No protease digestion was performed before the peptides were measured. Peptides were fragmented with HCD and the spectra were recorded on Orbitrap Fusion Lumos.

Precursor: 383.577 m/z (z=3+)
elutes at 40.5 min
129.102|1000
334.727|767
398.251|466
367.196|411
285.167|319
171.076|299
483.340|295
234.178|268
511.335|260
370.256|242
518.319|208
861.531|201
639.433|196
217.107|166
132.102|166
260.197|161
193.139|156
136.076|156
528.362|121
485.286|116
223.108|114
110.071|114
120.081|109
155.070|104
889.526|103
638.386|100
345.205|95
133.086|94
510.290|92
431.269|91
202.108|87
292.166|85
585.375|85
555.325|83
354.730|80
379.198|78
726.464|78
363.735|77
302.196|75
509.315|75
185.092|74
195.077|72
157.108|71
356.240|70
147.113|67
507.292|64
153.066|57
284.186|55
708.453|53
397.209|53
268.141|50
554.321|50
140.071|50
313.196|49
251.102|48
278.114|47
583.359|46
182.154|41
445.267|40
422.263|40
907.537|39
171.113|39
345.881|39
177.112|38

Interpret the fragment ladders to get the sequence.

From precursor m/z 383.577 and charge 3+, the neutral mass comes to 1147.709 Da.

Reading the y ions from the C-terminus, with water plus a proton (19.018) as the start:
y1 132.102: +113.084 = L/I
y2 260.197: +128.095 = K
y4 510.290: +250.093 = tentatively C + F, or S + Y, order unknown
y5 638.386: +128.096 = K
From: last y ion; to: whole peptide (MH+); difference: 510.33 = a gap, not read here

The b ions, taken from the N-terminus, build up from a proton (1.007):
b2 285.167: +284.160 = tentatively Q + R, order unknown
b3 398.251: +113.084 = L/I
b4 511.335: +113.084 = L/I
b5 639.433: +128.098 = K
b6 726.464: +87.031 = S
b7 889.526: +163.062 = Y
What remains between the final b ion and the whole peptide (MH+, less water)? 241.18 = tentatively K + L/I, order unknown

So far the sequence reads [284.160 Da]LLKSYKL, with masses in place of the unread parts. Mass does not tell L from I, so L stands for either.

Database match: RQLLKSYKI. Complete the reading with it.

284.160: RQ, 284.160 by calculation
Total: 1147.708 Da calculated, 1147.709 Da from the precursor.

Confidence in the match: 0.99
Annotation:
m/z 132.102: y1
m/z 136.076: Y immonium
m/z 260.197: y2
m/z 268.141: b2-17
m/z 285.167: b2
m/z 354.730: b6-18^2+
m/z 363.735: b6^2+
m/z 370.256: a3
m/z 379.198: internal KSY
m/z 398.251: b3
m/z 445.267: b7^2+
m/z 483.340: a4
m/z 507.292: internal KSYK
m/z 509.315: b8^2+
m/z 510.290: y4
m/z 511.335: b4
m/z 638.386: y5
m/z 639.433: b5
m/z 708.453: b6-18
m/z 726.464: b6
m/z 861.531: a7
m/z 889.526: b7